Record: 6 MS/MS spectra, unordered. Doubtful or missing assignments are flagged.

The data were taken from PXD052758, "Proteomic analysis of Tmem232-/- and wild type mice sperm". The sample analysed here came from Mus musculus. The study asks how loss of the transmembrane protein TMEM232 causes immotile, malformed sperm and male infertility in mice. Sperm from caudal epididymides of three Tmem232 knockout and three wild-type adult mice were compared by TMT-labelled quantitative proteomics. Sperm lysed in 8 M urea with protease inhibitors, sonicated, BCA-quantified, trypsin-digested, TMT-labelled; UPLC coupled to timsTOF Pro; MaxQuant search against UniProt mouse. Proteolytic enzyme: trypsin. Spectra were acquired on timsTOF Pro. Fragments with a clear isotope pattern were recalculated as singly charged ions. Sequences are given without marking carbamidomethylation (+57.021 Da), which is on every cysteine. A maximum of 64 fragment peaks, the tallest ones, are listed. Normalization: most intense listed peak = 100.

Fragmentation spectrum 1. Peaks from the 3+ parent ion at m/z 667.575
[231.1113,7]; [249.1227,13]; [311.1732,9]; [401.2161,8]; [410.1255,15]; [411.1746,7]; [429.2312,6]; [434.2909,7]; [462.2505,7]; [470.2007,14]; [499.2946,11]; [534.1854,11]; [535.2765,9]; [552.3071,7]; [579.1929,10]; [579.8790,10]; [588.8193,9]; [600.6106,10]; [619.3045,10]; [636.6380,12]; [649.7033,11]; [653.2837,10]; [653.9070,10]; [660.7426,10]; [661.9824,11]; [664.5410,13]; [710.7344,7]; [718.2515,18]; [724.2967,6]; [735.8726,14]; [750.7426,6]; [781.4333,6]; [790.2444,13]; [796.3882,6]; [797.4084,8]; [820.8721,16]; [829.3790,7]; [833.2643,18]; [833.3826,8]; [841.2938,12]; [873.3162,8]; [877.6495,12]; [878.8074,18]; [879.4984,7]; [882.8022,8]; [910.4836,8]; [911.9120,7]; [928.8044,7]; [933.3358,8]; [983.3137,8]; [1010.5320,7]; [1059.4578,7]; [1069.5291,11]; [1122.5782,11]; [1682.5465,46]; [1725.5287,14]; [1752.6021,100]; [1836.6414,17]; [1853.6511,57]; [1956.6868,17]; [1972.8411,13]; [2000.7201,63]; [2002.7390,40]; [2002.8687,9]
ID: unknown

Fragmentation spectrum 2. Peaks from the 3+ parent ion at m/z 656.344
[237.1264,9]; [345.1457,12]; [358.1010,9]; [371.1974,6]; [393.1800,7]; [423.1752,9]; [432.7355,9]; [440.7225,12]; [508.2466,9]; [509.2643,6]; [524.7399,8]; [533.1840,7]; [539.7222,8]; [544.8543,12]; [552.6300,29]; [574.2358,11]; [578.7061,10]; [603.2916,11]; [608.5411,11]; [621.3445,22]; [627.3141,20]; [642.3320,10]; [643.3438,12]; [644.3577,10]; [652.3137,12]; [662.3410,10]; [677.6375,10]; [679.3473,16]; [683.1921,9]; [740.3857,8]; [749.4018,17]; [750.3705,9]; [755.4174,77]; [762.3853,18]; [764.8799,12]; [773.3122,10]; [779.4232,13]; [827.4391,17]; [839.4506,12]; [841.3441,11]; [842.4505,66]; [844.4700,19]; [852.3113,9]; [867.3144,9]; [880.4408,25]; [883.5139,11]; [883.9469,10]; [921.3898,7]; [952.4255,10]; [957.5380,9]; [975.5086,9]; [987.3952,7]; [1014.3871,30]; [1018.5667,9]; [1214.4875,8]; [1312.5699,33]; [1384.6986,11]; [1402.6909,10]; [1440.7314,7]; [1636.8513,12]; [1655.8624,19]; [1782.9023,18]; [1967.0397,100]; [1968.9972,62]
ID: ALEPHINAQIMQLHHSK - medium, 80%
Annotated peaks: 371.1974 y3 | 440.7225 y7++ | 621.3445 y5 | 643.3438 b6-H2O | 749.4018 y6 | 827.4391 y14++ | 880.4408 y7 | 975.5086 y8-H2O | 1636.8513 y14-NH3 | 1782.9023 y15

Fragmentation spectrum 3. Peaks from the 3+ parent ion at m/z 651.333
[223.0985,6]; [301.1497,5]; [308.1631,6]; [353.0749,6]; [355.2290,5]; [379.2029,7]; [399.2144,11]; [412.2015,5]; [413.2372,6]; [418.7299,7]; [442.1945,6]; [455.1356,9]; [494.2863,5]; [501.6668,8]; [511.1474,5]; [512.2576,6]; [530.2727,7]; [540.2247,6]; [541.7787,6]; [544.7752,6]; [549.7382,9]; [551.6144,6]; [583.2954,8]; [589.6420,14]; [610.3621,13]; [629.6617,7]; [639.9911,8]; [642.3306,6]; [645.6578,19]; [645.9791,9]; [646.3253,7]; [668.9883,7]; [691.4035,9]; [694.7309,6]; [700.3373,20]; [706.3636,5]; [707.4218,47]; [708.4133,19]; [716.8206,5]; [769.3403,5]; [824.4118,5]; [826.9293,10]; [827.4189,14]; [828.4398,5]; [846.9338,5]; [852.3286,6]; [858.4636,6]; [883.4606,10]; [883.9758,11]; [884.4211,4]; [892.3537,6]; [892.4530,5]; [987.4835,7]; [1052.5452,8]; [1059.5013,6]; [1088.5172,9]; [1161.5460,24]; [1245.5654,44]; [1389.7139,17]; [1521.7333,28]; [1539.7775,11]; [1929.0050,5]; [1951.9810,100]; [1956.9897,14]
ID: GELIQHISSEEPVLHNK and a sodium ion in place of a proton (+21.982 Da), position not fixed by the fragments - fairly high, 90%
Annotated peaks: 413.2372 b4 | 418.7299 y7++ | 455.1356 internal-SSE(+21.98)E | 551.6144 y14+++ | 610.3621 y5 | 645.6578 precursor-NH3+++ | 706.3636 y12++ | 707.4218 y6 | 826.9293 y14++ | 883.4606 y15++ | 987.4835 y8 | 1161.5460 y10 | 1245.5654 b11 | 1521.7333 y13-H2O | 1539.7775 y13 | 1951.9810 precursor

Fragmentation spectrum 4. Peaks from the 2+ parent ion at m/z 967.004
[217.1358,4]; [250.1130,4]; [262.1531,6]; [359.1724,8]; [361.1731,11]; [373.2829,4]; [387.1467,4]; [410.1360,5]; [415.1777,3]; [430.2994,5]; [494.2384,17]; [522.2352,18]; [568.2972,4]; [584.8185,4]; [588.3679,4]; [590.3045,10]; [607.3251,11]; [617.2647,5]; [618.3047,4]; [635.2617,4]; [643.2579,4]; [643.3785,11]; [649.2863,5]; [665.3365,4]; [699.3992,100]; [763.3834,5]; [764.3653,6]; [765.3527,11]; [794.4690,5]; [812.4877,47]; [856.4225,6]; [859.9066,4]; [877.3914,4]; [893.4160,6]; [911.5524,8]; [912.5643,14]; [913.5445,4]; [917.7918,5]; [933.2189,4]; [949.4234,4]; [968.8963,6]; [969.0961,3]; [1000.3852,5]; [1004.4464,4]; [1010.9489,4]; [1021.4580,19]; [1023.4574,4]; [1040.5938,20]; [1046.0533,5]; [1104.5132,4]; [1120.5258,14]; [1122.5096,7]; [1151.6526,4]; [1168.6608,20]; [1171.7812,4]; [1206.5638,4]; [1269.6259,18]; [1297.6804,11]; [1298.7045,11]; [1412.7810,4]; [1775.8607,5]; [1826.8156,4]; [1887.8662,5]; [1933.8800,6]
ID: MLNYIEQEVIGPDGLIK at M+1 - fairly high, 90%
Calculated monoisotopic mass: 1931.0074 Da | Stretches of unproven order: M1-N3, G11-D13, L15-K17
Annotated peaks: 217.1358 a2 | 359.1724 b3 | 373.2829 y3 | 387.1467 internal-EQE | 430.2994 y4 | 494.2384 a4 | 522.2352 b4 | 699.3992 y7 | 764.3653 b6 | 794.4690 y8-H2O | 812.4877 y8 | 911.5524 y9 | 1004.4464 b8-NH3 | 1021.4580 b8 | 1040.5938 y10 | 1120.5258 b9 | 1168.6608 y11 | 1297.6804 y12

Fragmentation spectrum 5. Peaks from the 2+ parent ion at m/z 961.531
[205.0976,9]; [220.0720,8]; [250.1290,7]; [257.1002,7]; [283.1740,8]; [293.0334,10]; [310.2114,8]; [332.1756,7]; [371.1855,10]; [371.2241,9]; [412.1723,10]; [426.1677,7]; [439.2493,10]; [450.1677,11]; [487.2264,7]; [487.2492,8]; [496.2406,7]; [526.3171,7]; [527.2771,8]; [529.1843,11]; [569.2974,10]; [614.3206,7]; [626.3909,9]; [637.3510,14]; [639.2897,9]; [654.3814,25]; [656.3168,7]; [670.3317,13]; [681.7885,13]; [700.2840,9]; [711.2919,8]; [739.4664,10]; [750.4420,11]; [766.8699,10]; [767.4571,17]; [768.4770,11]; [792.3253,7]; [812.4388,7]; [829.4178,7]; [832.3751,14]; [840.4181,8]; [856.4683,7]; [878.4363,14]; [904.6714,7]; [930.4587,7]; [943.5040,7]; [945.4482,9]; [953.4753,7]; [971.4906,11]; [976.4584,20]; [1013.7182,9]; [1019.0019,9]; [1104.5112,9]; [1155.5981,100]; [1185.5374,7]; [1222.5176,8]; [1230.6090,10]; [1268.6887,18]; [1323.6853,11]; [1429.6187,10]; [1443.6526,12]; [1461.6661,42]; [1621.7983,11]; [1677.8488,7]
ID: LQELGLLPLLTDEGSARP - fairly high, 90%
Calculated monoisotopic mass: 1921.0520 Da | Termini: one end was not made by the enzyme | Stretches of unproven order: L1-E3, L4-L6, P8-L9, T11-P18
Annotated peaks: 371.1855 b3 | 569.2974 y11-H2O++ | 637.3510 b6-NH3 | 654.3814 b6 | 739.4664 a7 | 750.4420 b7-NH3 | 767.4571 b7 | 832.3751 y8 | 945.4482 y9 | 1155.5981 y11 | 1268.6887 y12

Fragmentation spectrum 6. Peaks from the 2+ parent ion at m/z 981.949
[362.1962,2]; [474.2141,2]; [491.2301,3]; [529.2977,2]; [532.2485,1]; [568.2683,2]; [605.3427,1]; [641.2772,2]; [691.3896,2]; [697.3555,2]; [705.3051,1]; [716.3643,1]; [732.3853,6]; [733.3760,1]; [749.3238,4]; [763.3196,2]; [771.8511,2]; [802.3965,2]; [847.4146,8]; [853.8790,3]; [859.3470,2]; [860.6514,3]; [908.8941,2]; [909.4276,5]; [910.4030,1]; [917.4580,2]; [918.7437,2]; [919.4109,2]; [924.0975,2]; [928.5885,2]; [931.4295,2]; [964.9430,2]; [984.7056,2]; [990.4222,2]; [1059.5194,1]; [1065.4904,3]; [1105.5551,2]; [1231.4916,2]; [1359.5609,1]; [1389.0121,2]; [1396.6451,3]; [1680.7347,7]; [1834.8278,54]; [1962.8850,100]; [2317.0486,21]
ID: GAPGPSTCMKEN(+0.98)QLESQK - high, 98%
Calculated monoisotopic mass: 1961.8823 Da | Stretches of unproven order: G1-A2, P3-G4, P5-T7, C8-M9, K10-E11, L14-E15, S16-Q17
Annotated peaks: 362.1962 y3 | 474.2141 y4-NH3 | 568.2683 b7 | 705.3051 internal-PSTCMK | 732.3853 y6 | 847.4146 y7 | 859.3470 b9 | 908.8941 b17++ | 1231.4916 b12 | 1359.5609 b13 | 1680.7347 y14 | 1834.8278 y16 | 1962.8850 precursor